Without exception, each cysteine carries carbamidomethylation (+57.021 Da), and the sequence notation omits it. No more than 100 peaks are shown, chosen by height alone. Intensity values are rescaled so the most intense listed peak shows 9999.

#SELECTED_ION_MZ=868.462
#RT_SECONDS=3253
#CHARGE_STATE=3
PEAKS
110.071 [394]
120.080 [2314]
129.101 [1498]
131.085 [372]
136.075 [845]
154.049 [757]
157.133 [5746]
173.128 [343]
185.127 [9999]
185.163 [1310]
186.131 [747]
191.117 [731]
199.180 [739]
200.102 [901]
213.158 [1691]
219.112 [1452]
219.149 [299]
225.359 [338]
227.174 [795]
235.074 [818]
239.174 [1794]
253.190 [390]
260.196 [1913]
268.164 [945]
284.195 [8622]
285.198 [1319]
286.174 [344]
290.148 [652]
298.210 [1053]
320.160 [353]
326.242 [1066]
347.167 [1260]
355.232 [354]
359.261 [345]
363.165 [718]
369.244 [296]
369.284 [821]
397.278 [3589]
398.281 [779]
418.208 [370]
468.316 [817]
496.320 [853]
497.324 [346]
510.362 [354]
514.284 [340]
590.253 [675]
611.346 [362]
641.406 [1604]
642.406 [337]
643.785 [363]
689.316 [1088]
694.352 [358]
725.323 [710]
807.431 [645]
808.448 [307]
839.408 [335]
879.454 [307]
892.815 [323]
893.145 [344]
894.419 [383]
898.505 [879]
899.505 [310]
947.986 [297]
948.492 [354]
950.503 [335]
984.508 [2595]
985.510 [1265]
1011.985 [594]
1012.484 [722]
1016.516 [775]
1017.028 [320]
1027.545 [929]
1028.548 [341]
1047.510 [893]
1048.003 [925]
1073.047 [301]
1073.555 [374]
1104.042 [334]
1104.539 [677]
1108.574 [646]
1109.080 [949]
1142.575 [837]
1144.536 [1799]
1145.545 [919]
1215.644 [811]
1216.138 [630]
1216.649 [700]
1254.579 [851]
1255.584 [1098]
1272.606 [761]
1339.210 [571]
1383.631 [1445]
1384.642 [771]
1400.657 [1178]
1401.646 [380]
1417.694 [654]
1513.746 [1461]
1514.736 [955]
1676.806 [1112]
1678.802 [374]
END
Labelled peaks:
mz,ion
185.127,b2
284.195,b3
157.133,a2
397.278,b4
984.508,y8
120.080,F immonium
260.196,y2
1144.536,y9
213.158,int. LV
1513.746,y12
219.112,int. AF
1383.631,y11-17
285.198,b3+i
185.163,int. LV-28
985.510,y8+i
347.167,int. FAQ
1400.657,y11
1676.806,y13
1255.584,y10-17
326.242,int. LVL
298.210,int. LIA
1048.003,y17^2+i
1145.545,y9+i
200.102,int. AQ
1047.510,y17^2
496.320,y4
1254.579,y10-18
136.075,Y immonium
369.284,a4
227.174,int. LI
398.281,b4+i
1384.642,y11-17+i
1272.606,y10
186.131,b2+i
199.180,int. LI-28
191.117,int. AF-28
1012.484,y16^2+i
363.165,int. AQY
725.323,int. PFEDHV
1104.539,y18^2+i
290.148,int. AFA
1011.985,y16^2
110.071,H immonium
894.419,y14-17^2
418.208,int. AFAQ
611.346,y5
510.362,b5
497.324,y4+i
359.261,y3
1104.042,y18^2
Best candidate: ALVLIAFAQYLQQCPFEDHVKL, probability 99%
Chemical formula: C122H187N29O32S | Calculated mass: 2602.3618 Da | Intensity explained: 71% | Backbone bonds with an ion: 15 of 21 | Protein: Albumin (ALB, P02768) | Location: 45-66 | Organism: Homo sapiens | Order not shown by the fragments: A1-L2, F7-Q9, P15-E17, K21-L22

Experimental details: The sample was taken from Homo sapiens. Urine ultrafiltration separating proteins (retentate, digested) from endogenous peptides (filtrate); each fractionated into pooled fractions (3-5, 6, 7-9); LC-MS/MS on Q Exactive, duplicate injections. Sample conditions: material: urine; clinical group: healthy; extract: protein fraction (ultrafiltration retentate, digested); fraction: fraction 7-9; method: LC-MS/MS, Q Exactive. Fragmentation = HCD.